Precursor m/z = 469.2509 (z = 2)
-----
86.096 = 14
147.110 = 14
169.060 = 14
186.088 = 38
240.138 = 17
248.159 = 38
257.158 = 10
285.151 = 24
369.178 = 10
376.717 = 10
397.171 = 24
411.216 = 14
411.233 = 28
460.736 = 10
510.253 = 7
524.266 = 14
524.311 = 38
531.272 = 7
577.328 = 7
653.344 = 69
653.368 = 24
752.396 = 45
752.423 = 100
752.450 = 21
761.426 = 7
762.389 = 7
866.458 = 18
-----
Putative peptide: ANVEIYTK
Match confidence: 0.99
Modified residues: none; Precursor error: -4.7 ppm; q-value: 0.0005; Protein's organism: Escherichia coli; Observed mass: 936.487 Da; Order taken from the database: none
Peak annotations:
-----
86.096 = 14 = immonium L/I
147.110 = 14 = y1
169.060 = 14 = b2-17
186.088 = 38 = b2
240.138 = 17 = ?
248.159 = 38 = y2
257.158 = 10 = a3
285.151 = 24 = b3
369.178 = 10 = ?
376.717 = 10 = y6^2
397.171 = 24 = b4-17
411.216 = 14 = y3
411.233 = 28 = ?
460.736 = 10 = p-17^2
510.253 = 7 = b5-17
524.266 = 14 = ?
524.311 = 38 = y4
531.272 = 7 = ?
577.328 = 7 = ?
653.344 = 69 = y5
653.368 = 24 = ?
752.396 = 45 = ?
752.423 = 100 = y6
752.450 = 21 = ?
761.426 = 7 = ?
762.389 = 7 = ?
866.458 = 18 = y7
-----

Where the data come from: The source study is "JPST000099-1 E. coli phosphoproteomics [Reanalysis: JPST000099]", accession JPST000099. The sample originates from Escherichia coli. The sample: extract: phosphopeptide enrichment. The proteins were cleaved with trypsin. Acquisition was done on TripleTOF 5600.